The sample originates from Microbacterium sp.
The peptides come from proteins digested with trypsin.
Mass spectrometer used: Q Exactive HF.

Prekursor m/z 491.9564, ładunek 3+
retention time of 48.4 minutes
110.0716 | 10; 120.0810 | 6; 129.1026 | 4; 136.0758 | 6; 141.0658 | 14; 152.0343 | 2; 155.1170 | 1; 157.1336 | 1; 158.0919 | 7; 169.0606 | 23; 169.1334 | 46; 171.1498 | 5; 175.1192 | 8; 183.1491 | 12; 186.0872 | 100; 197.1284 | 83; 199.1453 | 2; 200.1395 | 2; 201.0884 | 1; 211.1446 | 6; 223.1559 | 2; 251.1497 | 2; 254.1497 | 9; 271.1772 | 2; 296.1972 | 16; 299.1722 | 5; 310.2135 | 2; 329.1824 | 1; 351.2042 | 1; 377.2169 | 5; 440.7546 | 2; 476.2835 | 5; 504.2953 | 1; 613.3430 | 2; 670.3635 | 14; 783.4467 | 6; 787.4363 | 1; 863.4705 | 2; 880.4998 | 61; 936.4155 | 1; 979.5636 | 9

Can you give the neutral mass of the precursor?
Evaluating 3 × (m/z − 1.00728) gives 1472.847 Da.

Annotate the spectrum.
175.1192: y1
377.2169: y3
476.2835: y4
613.3430: y5
670.3635: y6
783.4467: y7
880.4998: y8
440.7546: y8²⁺
979.5636: y9
186.0872: b2
299.1722: b3
863.4705: y8-NH3
169.0606: b2-NH3
158.0919: a2
271.1772: a3
169.1334: int. PV-CO
171.1498: int. VV-CO
183.1491: int. LP-CO
197.1284: int. PV
199.1453: int. VV
211.1446: int. LP
296.1972: int. PVV
310.2135: int. LPV
504.2953: int. PIGHV
110.0716: imm H

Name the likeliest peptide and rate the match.
ANLPVVPIGHVTTR (confident, 99%)

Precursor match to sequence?
Computed m/z 491.9561, giving +0.7 ppm error.

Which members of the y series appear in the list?
y1, y3, y4, y5, y6, y7, y8 and y9.

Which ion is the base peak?
Assignment for m/z 186.0872: b2, i.e. the first 2 residues (AN), charge 1+.